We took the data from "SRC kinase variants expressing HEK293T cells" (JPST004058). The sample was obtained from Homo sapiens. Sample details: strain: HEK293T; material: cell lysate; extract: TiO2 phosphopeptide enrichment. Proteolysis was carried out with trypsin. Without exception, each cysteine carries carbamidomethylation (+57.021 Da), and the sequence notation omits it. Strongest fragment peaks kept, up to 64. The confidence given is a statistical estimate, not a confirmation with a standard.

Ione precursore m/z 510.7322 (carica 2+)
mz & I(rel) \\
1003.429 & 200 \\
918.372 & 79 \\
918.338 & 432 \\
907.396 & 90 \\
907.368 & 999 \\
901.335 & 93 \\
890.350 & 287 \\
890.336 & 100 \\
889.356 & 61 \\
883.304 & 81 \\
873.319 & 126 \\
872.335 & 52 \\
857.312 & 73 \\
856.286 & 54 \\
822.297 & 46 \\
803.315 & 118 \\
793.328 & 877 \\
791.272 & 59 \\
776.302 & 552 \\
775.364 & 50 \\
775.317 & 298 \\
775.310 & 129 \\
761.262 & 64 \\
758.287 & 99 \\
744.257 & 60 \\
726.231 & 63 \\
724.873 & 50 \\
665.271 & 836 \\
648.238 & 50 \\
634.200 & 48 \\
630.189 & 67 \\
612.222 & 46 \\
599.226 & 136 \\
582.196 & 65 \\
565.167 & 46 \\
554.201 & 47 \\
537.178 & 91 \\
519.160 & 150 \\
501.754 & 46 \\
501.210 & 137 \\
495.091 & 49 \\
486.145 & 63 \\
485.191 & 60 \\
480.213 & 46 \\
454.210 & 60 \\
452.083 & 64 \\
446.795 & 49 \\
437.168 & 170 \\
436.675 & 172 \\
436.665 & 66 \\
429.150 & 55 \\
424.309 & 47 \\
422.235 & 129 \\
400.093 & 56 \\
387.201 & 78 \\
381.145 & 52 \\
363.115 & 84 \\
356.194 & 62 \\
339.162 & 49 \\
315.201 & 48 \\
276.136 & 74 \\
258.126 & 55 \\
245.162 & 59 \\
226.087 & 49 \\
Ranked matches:
1. LNQY[Phospho]FQK (near certain)
Elemental formula: C44H66N11O15P; Monoisotopic mass: 1019.4477 Da; Error: +2.1 ppm; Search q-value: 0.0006; From protein: ATP-dependent RNA helicase A (DHX9, Q08211); Protein's organism: Homo sapiens; Order not fixed by the main ion series: F5-K7
Peak identities:
ion	m/z
y6	907.368
y5	793.328
y4	665.271
y5-NH3	776.302
y6-NH3	890.350
b4	599.226
y3	422.235
internal-FQ	276.136
b6-NH3	857.312
b4-NH3	582.196
b3	356.194
y4-NH3	648.238
b3-NH3	339.162